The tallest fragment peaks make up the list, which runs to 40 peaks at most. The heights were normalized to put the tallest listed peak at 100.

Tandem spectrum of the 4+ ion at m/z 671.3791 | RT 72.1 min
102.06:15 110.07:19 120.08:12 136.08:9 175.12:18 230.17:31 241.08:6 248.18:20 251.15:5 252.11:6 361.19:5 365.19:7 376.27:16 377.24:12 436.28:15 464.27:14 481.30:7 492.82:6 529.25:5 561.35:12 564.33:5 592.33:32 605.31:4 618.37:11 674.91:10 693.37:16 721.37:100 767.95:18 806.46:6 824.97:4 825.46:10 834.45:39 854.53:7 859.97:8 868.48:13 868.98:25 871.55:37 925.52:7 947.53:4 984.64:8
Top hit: [+229.1629]-FSQELLSNGELNHLPLK[+229.1629]ER (99%)
Modified residues: a TMT 6/10/11-plex tag on the N-terminus and a TMT 6/10/11-plex tag on K17 | Theoretical neutral mass: 2681.4906 Da | Precursor mass error: -1.2 ppm | Cleavages seen: 14 of 18 | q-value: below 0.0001 | Protein: Nucleolar transcription factor 1 (Ubtf, P25976) | Position in protein: 578-596 | Precursor neutral mass: 2681.487 Da
Annotation: [(102.06, "Imm-E"), (110.07, "Imm-H"), (120.08, "Imm-F"), (175.12, "y1"), (230.17, "cleaved tag"), (251.15, "int. HL"), (252.11, "int. NH"), (365.19, "int. LNH"), (377.24, "b1"), (436.28, "y5^2+"), (464.27, "b2"), (492.82, "y6^2+"), (561.35, "y7^2+"), (564.33, "a3"), (592.33, "b3"), (618.37, "y8^2+"), (674.91, "y9^2+"), (693.37, "a4"), (721.37, "b4"), (767.95, "y11^2+"), (806.46, "a5"), (824.97, "y12^2+"), (834.45, "b5"), (854.53, "y5-NH3"), (859.97, "y13-NH3^2+"), (868.48, "y13^2+"), (868.98, "y13^2+ M+1"), (871.55, "y5"), (947.53, "b6"), (984.64, "y6")]

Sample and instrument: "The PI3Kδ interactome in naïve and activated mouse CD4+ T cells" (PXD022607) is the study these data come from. The sample analysed here came from Mus musculus. Sample conditions: material: CD4+ T cell blasts; extract: streptavidin affinity purification; mixed: p110δ-AviTag vs control pull-down, unstimulated vs TCR-stimulated. The sample was digested using trypsin. MS/MS on Q Exactive Plus, fragmentation by HCD.